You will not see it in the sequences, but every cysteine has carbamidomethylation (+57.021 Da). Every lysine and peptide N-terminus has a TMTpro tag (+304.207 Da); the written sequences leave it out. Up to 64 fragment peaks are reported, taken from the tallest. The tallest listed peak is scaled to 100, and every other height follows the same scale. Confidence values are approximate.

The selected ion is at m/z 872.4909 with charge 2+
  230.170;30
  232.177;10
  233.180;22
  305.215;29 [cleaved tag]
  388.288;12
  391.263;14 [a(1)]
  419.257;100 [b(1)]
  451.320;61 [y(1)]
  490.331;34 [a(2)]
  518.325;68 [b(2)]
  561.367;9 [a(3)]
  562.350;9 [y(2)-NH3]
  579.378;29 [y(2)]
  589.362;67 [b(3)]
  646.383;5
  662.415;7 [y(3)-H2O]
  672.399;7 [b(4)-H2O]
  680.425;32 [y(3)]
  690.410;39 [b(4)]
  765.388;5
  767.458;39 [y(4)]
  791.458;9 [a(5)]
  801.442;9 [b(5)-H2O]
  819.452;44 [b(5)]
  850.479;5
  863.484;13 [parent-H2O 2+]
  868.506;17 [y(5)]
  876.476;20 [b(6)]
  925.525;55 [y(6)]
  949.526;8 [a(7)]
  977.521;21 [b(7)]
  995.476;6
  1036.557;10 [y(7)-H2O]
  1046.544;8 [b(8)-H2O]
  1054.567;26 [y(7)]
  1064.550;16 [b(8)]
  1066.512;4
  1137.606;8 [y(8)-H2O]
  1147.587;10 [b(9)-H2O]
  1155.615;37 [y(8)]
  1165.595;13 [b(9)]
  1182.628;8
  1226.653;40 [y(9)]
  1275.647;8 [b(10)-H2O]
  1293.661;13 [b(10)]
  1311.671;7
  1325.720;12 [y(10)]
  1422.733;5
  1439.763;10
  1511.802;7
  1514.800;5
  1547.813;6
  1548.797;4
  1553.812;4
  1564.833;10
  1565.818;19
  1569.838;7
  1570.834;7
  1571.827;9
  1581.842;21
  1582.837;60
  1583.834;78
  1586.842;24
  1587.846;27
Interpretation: NVATEGTSTQK (firm)
Elemental formula: C61[13C]14H128N16[15N]4O26 | Theoretical neutral mass: 1742.9660 Da | Precursor error: +0.7 ppm | Cleavages seen: 10 of 10 | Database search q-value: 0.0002 | Source protein: ATP-dependent RNA helicase DDX24 (DDX24, Q9GZR7) | Species: Homo sapiens | Precursor neutral mass: 1742.967 Da | Residues the ladder does not order: none

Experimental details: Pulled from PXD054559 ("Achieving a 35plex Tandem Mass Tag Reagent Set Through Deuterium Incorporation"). Derived from Homo sapiens. Sample conditions: material: cells. Protease: trypsin. Frag. method: HCD.